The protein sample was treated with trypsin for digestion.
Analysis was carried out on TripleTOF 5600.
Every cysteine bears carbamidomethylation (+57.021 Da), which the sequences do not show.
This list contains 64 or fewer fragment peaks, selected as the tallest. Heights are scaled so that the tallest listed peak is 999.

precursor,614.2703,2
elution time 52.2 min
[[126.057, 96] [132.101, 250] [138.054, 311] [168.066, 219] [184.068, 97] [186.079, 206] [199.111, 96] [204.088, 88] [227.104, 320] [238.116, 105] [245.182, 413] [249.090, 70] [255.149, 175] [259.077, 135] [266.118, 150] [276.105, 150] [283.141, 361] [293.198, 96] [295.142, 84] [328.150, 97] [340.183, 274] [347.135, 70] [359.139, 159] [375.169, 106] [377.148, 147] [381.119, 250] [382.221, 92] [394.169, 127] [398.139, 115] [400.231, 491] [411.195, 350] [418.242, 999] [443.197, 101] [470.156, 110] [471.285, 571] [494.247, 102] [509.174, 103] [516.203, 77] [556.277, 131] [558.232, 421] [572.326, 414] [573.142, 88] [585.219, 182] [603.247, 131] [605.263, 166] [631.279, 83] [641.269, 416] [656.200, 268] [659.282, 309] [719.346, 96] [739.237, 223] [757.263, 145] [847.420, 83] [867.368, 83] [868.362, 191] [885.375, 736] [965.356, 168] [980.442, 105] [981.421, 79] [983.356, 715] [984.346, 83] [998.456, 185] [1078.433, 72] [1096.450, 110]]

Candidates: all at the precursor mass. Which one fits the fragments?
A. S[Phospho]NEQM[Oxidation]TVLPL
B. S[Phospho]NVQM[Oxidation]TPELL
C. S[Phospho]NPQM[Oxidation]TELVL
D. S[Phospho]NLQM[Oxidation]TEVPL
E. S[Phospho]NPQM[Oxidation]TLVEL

Candidate B: S[Phospho]NVQM[Oxidation]TPELL. Matched ions (b and y): 2 for A, 11 for B, 2 for C, 2 for D and 2 for E.

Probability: 0.99
Peak labels:
mz,ion
132.10,y1
227.10,internal-PE
245.18,y2
249.09,internal-M[Oxidation]T
283.14,b3-H3PO4
328.15,internal-TPE
340.18,internal-PEL
359.14,internal-QM[Oxidation]T-H2O
375.17,internal-VQM[Oxidation]
377.15,internal-QM[Oxidation]T
381.12,b3
411.20,b4-H3PO4
471.29,y4
509.17,b4
558.23,b5-H3PO4
572.33,y5
605.26,precursor-H2O++
656.20,b5
659.28,b6-H3PO4
739.24,b6-H2O
757.26,b6
847.42,y7
885.38,b8-H3PO4
965.36,b8-H2O
983.36,b8
998.46,b9-H3PO4
1078.43,b9-H2O
1096.45,b9